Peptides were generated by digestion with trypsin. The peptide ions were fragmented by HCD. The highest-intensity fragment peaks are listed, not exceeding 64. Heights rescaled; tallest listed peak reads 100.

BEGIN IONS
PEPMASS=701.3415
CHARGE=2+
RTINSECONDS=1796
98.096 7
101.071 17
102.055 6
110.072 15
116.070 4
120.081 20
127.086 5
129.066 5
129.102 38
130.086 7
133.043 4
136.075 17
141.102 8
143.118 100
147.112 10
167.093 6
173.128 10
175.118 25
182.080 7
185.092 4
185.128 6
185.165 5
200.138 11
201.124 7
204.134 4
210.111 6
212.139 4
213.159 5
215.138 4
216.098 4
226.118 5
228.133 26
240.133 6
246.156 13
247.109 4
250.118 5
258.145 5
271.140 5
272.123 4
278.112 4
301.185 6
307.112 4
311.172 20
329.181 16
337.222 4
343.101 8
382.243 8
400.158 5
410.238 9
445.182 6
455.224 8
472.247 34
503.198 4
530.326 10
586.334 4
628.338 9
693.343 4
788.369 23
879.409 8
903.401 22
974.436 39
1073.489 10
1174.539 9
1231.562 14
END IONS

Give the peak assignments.
102.055 imm. E, 133.043 imm. C(cam), 143.118 a1, 173.128 internal TV-CO, 175.118 y1, 200.138 a2, 201.124 internal TV, 228.133 b2, 240.133 internal GTV-H2O, 246.156 y2, 258.145 internal GTV, 301.185 a3, 311.172 b3-H2O, 329.181 b3, 410.238 b4-H2O, 455.224 y4-NH3, 472.247 y4, 628.338 y6, 788.369 y7, 903.401 y8, 974.436 y9, 1073.489 y10, 1174.539 y11, 1231.562 y12

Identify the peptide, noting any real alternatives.
1) [+57.0215]-LGTVADC[+57.0215]GVPEAR (very likely, 85%)

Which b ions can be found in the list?
b2 and b3.